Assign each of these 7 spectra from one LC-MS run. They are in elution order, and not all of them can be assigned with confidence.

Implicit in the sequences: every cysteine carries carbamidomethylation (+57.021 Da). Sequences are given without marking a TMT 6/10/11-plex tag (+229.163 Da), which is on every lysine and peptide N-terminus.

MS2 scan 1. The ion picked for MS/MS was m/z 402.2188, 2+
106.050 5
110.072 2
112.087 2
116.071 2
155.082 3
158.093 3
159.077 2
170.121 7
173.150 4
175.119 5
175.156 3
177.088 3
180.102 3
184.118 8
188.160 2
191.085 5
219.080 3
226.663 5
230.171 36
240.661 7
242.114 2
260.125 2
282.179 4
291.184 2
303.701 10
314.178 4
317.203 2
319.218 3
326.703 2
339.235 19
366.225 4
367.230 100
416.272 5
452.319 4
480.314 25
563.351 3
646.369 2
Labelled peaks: none made
Interpretation: unassigned

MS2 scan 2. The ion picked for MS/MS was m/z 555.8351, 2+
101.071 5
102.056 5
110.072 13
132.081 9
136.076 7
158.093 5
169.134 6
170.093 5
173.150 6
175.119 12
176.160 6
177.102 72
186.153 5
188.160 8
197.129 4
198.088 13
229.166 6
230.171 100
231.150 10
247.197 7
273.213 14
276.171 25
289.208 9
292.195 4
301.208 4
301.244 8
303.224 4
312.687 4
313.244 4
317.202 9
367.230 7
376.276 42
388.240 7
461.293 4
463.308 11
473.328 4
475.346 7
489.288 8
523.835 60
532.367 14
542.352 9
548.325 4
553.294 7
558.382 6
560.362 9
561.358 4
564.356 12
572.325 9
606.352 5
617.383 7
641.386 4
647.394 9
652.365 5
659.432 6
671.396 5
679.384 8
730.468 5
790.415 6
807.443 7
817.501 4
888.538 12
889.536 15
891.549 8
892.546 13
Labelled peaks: none made
Interpretation: no confident match

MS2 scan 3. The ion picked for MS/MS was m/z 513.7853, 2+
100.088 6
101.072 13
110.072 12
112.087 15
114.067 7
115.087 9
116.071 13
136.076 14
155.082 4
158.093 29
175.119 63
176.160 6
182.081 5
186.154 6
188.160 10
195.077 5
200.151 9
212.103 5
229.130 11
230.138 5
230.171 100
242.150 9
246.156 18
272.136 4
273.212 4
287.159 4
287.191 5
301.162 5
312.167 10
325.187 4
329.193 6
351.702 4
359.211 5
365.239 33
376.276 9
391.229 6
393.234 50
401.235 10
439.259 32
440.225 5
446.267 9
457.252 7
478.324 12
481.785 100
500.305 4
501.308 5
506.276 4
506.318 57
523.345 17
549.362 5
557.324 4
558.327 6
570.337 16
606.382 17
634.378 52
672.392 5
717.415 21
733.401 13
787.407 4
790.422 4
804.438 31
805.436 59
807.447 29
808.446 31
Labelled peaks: none made
Interpretation: no peptide assigned

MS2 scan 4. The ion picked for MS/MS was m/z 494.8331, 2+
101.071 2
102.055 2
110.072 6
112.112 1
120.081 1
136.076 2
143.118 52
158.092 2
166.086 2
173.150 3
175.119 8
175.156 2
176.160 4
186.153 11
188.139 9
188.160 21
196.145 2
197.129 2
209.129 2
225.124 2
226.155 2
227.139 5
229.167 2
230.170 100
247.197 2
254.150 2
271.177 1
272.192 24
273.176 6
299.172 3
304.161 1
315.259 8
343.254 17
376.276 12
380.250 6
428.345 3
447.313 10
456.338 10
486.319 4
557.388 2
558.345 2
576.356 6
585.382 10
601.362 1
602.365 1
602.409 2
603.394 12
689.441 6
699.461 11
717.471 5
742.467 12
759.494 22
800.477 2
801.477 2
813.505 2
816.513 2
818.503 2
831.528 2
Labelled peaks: none made
Interpretation: not identified

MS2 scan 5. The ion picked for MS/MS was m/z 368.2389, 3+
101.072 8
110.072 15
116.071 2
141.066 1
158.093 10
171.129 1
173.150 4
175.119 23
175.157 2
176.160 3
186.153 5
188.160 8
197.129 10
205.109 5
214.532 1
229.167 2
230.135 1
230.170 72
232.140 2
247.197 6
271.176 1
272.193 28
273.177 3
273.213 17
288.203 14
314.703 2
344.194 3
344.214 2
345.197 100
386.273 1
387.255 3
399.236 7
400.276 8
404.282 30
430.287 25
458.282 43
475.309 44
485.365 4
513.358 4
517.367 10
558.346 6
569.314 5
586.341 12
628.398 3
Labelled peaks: none made
Interpretation: unidentified

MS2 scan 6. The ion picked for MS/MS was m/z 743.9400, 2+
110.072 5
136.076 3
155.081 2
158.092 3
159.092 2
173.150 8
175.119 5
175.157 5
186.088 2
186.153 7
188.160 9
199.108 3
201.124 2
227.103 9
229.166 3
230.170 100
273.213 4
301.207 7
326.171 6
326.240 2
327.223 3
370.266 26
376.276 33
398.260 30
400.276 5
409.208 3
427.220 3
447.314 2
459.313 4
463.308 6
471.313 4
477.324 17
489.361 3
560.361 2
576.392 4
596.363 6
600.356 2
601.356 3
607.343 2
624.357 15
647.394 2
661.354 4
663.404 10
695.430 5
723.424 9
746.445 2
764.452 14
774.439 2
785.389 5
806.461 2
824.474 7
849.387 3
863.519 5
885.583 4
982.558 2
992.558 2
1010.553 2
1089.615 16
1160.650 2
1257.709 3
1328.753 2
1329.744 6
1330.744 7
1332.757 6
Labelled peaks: none made
Interpretation: not identified

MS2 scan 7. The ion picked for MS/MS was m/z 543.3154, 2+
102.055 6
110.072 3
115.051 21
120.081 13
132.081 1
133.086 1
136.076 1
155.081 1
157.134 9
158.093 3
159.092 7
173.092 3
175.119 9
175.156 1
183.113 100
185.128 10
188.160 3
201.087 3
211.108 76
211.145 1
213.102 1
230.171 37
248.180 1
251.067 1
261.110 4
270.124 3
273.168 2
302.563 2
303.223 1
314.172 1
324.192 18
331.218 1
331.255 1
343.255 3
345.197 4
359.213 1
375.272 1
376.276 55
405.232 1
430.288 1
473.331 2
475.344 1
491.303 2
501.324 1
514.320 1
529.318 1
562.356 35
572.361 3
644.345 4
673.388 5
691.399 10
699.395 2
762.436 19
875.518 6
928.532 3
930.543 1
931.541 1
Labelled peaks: none made
Interpretation: unassigned

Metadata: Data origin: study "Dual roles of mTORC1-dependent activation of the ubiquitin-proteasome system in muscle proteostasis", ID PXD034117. Organism: Mus musculus. Proteomics of mouse muscle with chronic mTORC1 stimulation through muscle-specific Tsc1 deletion, with or without PKB/Akt stimulation, compared with controls. The study tests how mTORC1 drives ubiquitin-proteasome system stimulation and muscle atrophy. Experimental condition: material: skeletal muscle. The proteins were cleaved with trypsin. Measured on Q Exactive HF.